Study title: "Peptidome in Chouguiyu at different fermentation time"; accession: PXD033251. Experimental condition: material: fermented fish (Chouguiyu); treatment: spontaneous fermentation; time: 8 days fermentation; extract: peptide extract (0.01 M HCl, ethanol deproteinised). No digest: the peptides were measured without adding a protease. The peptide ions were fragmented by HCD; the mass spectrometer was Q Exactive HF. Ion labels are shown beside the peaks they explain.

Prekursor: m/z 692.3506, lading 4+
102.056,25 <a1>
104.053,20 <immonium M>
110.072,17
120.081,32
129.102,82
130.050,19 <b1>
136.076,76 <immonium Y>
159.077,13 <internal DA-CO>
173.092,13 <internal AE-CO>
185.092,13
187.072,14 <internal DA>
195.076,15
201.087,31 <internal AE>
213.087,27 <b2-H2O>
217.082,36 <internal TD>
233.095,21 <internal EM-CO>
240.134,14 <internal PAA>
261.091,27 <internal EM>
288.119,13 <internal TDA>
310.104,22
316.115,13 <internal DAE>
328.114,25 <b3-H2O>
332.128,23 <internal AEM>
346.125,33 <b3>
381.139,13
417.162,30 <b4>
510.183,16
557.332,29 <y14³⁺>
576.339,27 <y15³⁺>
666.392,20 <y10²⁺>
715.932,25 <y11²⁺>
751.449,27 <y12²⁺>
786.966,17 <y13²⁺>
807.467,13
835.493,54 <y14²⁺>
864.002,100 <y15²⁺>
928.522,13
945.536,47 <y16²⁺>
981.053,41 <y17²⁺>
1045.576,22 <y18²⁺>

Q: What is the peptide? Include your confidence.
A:
- [Acetyl]-STDAEMEAYGPAAVYLRKPEKERI | very strong

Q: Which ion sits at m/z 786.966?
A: Identity of m/z 786.966: y13²⁺ - the last 13 residues (AAVYLRKPEKERI), charge 2+.

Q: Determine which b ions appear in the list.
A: b1, b3 and b4.

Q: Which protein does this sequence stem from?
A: Fast skeletal muscle myosin heavy chain isoform 2 (G0YU49), residues 2 to 25; number of other genes with the same peptide: 3.